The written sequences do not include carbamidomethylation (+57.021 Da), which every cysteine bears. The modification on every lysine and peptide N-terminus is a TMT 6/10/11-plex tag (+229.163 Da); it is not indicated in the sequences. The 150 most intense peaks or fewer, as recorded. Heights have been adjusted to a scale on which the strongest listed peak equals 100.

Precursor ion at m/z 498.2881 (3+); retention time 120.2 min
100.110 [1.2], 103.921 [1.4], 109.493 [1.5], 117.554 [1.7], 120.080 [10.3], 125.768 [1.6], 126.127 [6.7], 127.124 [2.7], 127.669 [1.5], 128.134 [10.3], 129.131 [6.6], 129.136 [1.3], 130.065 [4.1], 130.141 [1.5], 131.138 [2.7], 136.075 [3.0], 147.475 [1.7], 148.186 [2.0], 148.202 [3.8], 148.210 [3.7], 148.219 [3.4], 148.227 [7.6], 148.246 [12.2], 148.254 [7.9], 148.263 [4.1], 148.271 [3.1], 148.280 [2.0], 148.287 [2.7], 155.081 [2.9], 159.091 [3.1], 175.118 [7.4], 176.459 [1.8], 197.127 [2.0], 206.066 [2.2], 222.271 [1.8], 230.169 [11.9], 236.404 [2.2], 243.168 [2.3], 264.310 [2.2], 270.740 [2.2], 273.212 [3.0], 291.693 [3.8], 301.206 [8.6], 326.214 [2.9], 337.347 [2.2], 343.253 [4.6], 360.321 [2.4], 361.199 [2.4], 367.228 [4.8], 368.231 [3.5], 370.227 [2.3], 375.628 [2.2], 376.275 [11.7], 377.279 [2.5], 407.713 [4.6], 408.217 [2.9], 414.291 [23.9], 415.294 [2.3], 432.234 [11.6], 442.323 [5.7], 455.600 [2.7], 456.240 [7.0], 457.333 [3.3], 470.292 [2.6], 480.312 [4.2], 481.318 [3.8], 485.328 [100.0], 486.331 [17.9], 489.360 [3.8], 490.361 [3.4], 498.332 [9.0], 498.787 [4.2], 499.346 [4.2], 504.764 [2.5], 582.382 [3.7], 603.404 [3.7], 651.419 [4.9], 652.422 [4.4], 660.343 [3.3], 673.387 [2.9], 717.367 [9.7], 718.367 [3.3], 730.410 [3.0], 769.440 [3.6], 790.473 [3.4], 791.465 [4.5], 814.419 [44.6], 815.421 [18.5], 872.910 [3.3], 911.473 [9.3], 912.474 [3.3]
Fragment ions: tag reporter = 126.127, tag reporter = 127.124, tag reporter = 128.134, tag reporter = 129.131, tag reporter = 129.136, tag reporter = 130.141, tag reporter = 131.138, internal PG = 155.081, W immonium = 159.091, y1 = 175.118, intact tag = 230.169, a1 = 273.212, b1 = 301.206, y2 = 361.199, y7^2 = 407.713, y7^2+i = 408.217, b2 = 414.291, b2+i = 415.294, y3 = 432.234, y8^2 = 456.240, a3 = 457.333, b3 = 485.328, b3+i = 486.331, y9^2 = 504.764, b4 = 582.382, y5 = 660.343, y6 = 717.367, y6+i = 718.367, y7 = 814.419, y7+i = 815.421, y8 = 911.473, y8+i = 912.474
Candidate: ALAPPPGLDAWR (confidence 99%)
PTMs: only the fixed ones | Elemental formula: C67[13C]4H110N17[15N]O17 | Theoretical neutral mass: 1491.8401 Da | Precursor error: +1.6 ppm | Bond coverage: 10 of 11 | Taxon: Felis catus

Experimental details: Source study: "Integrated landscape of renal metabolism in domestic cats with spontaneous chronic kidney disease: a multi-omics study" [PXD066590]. Species of origin: Felis catus. The sample: material: kidney medulla. Peptides were generated by digestion with trypsin. What were the spectra measured on? Orbitrap Fusion Lumos.